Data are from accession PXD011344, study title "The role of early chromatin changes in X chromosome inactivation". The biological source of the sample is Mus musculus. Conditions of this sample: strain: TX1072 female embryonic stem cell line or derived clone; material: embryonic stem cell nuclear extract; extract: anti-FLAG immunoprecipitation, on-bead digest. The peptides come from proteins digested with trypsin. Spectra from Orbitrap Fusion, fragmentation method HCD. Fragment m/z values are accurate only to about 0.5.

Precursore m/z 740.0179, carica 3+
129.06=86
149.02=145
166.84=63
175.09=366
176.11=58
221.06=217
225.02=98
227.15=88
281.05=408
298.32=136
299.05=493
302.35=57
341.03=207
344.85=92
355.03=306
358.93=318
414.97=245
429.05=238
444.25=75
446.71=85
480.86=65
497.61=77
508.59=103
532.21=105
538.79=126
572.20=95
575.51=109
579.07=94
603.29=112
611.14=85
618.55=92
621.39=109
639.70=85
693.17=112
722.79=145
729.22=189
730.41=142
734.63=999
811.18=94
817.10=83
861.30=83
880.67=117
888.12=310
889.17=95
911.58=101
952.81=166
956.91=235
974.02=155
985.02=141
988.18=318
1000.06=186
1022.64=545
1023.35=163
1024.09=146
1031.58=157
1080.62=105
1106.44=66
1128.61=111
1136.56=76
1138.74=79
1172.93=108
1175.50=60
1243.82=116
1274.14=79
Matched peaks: {"175.09": "y1 +R", "532.21": "y5", "722.79": "y13++", "888.12": "y16++ +QMA", "952.81": "y17++ +E", "988.18": "y18++ +A", "444.25": "b4", "572.20": "b5 +Q", "861.30": "b8 +MAS", "480.86": "b9++ +V", "1022.64": "b19++", "227.15": "b2-NH3"}
Best hit: SRAEQMASVQNAQRENAGDR
Estimated probability: 99%
Alternative assignments: none close
Mods: none | Calculated monoisotopic mass: 2217.0305 Da | Mass error: +0.6 ppm | Intensity explained: 22% | Bonds covered: 9 of 19 | Residues the ladder does not order: S1-R2, M6-A7, Q10-E15, N16-D19